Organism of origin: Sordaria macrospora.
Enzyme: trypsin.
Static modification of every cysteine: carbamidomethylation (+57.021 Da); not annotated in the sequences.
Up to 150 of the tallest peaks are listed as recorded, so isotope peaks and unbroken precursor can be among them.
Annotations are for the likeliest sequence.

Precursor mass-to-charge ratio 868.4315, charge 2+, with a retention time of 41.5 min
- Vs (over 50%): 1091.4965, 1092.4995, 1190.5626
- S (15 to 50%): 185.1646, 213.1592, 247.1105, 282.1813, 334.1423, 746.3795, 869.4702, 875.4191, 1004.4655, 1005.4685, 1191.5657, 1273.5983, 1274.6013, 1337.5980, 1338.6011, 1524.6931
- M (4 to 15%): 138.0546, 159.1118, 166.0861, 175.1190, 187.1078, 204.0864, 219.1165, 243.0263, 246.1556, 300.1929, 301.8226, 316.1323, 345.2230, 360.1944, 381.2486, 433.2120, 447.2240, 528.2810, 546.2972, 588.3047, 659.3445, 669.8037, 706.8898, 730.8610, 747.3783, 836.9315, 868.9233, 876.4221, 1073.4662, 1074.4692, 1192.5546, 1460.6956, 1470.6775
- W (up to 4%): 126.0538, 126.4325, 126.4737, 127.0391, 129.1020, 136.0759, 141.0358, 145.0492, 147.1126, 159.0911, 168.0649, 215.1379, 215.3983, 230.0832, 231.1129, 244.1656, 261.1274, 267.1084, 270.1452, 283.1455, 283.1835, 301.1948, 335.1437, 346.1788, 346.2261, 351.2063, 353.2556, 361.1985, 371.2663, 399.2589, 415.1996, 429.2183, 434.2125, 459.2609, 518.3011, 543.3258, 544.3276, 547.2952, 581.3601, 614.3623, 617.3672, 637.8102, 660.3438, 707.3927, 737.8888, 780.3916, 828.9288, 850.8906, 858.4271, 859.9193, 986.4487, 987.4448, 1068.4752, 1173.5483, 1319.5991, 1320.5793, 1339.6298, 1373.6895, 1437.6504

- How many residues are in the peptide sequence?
  16 residues in total.

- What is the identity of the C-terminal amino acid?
  R, that is, arginine.

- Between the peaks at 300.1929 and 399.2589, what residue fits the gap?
  Gap 99.0660: valine (V), residue mass 99.0684.

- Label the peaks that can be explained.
  - 175.1190: y1 +R
- 246.1556: y2 +A
- 345.2230: y3 +V
- 588.3047: y5 +NE
- 659.3445: y6 +A
- 746.3795: y7 +S
- 875.4191: y8 +E
- 1004.4655: y9 +E
- 1091.4965: y10 +S
- 1190.5626: y11 +V
- 1337.5980: y12 +M[+15.9949]
- 213.1592: b2 +LV
- 300.1929: b3 +S
- 399.2589: b4 +V
- 546.2972: b5 +M[+15.9949]
- 986.4487: y9-H2O
- 1173.5483: y11-NH3
- 1273.5983: y12-CH4SO
- 1319.5991: y12-H2O
- 1320.5793: y12-NH3
- 282.1813: b3-H2O
- 381.2486: b4-H2O
- 528.2810: b5-H2O
- 185.1646: a2
- 371.2663: a4
- 518.3011: a5
- 859.9193: parent-NH3(2+)
- 159.1118: internal-VS-CO
- 187.1078: internal-VS
- 219.1165: internal-VM[+15.9949]-CO
- 247.1105: internal-VM[+15.9949]
- 316.1323: internal-SVM[+15.9949]-H2O
- 334.1423: internal-SVM[+15.9949]
- 346.1788: internal-VM[+15.9949]V
- 433.2120: internal-VSVM[+15.9949]
- 283.1835: b3-H2O M+1
- 301.1948: b3 M+1
- 335.1437: internal-SVM[+15.9949] M+1
- 346.2261: y3 M+1
- 434.2125: internal-VSVM[+15.9949] M+1
- 547.2952: b5 M+1
- 660.3438: y6 M+1
- 747.3783: y7 M+1
- 876.4221: y8 M+1
- 987.4448: y9-H2O M+1
- 1005.4685: y9 M+1
- 1092.4995: y10 M+1
- 1191.5657: y11 M+1
- 1274.6013: y12-CH4SO M+1
- 1338.6011: y12 M+1

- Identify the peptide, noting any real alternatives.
  LVSVM[+15.9949]VSEESANEVAR (confidence 99%)

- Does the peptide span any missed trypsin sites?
  Missed cleavages: none.

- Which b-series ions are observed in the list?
  b2, b3, b4 and b5.

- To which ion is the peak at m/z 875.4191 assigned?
  At m/z 875.4191: y8, corresponding to the last 8 residues (ESANEVAR), charge 1+.

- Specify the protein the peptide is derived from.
  DJ-1/PfpI domain-containing protein (SMACR_00892, A0A8S8ZPG9), residues 258 to 273.